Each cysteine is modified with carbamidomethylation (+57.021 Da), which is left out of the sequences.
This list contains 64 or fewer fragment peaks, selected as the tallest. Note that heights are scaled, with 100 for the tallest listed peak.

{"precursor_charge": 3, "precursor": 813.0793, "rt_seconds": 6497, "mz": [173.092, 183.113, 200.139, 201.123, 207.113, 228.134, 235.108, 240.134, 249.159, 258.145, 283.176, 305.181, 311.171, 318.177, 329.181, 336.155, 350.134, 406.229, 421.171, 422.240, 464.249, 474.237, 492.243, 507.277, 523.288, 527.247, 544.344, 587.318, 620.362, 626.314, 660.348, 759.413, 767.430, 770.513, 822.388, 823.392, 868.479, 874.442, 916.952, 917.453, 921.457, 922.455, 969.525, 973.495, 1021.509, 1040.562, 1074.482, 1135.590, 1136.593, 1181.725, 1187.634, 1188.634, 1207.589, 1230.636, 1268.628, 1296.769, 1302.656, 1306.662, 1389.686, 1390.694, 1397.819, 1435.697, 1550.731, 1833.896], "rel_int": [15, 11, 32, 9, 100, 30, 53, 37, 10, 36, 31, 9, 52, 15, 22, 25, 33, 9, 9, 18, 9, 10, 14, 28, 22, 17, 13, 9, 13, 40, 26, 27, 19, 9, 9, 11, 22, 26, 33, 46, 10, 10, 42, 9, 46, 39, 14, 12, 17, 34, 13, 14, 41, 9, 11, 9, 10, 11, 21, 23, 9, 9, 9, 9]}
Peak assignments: 422.240 = y3 | 523.288 = y4 | 660.348 = y5 | 874.442 = y7 | 1021.509 = y8 | 1207.589 = y9 | 1306.662 = y10 | 1435.697 = y11 | 1550.731 = y12 | 916.952 = y15^2 | 973.495 = y16^2 | 258.145 = b3 | 329.181 = b4 | 492.243 = b5 | 1230.636 = b12 | 240.134 = b3-H2O | 311.171 = b4-H2O | 474.237 = b5-H2O | 587.318 = b6-H2O | 464.249 = a5 | 283.176 = PGK internal | 336.155 = TAY internal | 527.247 = PGKDE internal | 626.314 = PGKDEV internal | 917.453 = y15^2 13C
Best candidate: GVTAYLPGKDEVWFDVHTFQK
Confidence: firm, 99%
Mods: none
Elemental formula: C115H165N27O32
Bond coverage: 13 of 20
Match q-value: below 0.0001
Protein match: Neutral alpha-glucosidase AB (ganabb, A0A8P4GE01)
Species: Dicentrarchus labrax
Observed mass: 2436.216 Da
Order not fixed by the main ion series: G1-T3, P7-K9, D15-V16, F19-K21
Likely also present: NLTNPNTVIILIGNK (2+, m/z 812.48): 228.134 = b2 | 318.177 = y3 | 544.344 = y5 | 770.513 = y7 | 1181.725 = y11

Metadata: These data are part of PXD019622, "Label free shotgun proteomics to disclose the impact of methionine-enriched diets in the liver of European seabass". Material from Dicentrarchus labrax was analysed. European seabass juveniles were fed plant-based diets with four dietary methionine levels (0.77%, 1%, 1.36% and 1.66% w/w; 1% is the reference diet) for 85 days in triplicate tanks. Liver proteomes of three fish per tank (nine per diet) were compared by label-free shotgun proteomics to assess the hepatic response to methionine supplementation. The sample: material: liver; time: 85 days of feeding. Enzyme used for proteolysis: trypsin. Tandem mass spectra were obtained on Q Exactive.